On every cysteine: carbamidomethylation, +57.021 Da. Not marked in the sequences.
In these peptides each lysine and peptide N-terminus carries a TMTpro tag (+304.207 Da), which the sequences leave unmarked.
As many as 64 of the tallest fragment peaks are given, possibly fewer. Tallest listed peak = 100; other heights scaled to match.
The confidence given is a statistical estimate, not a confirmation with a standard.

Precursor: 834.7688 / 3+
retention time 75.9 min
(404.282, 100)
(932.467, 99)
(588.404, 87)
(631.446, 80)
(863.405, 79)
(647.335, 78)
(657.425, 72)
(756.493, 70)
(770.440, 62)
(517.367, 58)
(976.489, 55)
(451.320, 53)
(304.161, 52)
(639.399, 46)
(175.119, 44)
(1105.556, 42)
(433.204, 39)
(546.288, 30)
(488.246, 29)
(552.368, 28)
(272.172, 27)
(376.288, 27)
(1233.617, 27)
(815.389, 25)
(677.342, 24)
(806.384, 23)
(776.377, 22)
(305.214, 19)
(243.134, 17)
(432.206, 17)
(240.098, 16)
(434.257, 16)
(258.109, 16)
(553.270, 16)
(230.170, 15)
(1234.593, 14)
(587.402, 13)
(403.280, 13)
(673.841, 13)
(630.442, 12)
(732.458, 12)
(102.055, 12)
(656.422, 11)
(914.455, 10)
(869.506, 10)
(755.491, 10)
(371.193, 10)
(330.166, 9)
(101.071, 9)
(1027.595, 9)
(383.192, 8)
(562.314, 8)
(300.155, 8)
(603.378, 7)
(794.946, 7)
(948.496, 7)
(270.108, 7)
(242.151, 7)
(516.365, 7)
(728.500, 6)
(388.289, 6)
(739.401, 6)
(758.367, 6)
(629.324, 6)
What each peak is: 101.071 = Imm-Q; 102.055 = Imm-E; 300.155 = internal-EGL; 305.214 = intact tag; 371.193 = internal-LEQ; 434.257 = b1; 451.320 = y1; 552.368 = y2; 562.314 = b2; 639.399 = y3; 677.342 = b3; 770.440 = y4; 806.384 = b4; 863.405 = b5; 869.506 = y5; 948.496 = a6; 976.489 = b6
Best candidate: EQDEGLEQLEGTVMSTK
Probability: 99%
PTMs: only the fixed ones
Chemical formula: C93[13C]14H178N22[15N]4O39S
Monoisotopic mass: 2501.2816 Da
Matched intensity: 26%
Bond coverage: 11 of 16
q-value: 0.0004
Precursor neutral mass: 2501.285 Da

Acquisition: Origin (species): Arabidopsis thaliana. The sample: material: seedlings; medium: MS solid medium. Proteolysis was carried out with trypsin. Which instrument and fragmentation? Q Exactive HF and HCD.